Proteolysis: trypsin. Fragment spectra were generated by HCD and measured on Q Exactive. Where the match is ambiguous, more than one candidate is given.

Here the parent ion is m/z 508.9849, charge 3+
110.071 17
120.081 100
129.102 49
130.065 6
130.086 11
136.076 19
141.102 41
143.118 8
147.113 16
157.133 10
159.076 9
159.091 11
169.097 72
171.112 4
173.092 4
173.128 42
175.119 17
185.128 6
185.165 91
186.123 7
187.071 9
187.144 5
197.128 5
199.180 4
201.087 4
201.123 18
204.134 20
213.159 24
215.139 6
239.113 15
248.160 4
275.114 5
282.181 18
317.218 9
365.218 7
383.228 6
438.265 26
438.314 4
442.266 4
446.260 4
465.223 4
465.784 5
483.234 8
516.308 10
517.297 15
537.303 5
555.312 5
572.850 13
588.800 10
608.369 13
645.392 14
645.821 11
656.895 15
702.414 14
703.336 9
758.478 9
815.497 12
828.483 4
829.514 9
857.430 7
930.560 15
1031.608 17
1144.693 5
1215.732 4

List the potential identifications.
{"IVPALTTALKAELGK": "confident"}

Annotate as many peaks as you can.
- y1, 147.113
- y2, 204.134
- y3, 317.218
- y4, 446.260
- y5, 517.297
- y6, 645.392
- y7, 758.478
- y8, 829.514
- y9, 930.560
- y9²⁺, 465.784
- y10, 1031.608
- y10²⁺, 516.308
- y11, 1144.693
- y11²⁺, 572.850
- y12, 1215.732
- y12²⁺, 608.369
- y13²⁺, 656.895
- y13³⁺, 438.265
- b2, 213.159
- y1-H2O, 129.102
- y1-NH3, 130.086
- y2-H2O, 186.123
- a2, 185.165
- internal-PAL, 282.181
- internal-PALT, 383.228
- internal-LKAE, 442.266
- internal-PALTTA, 555.312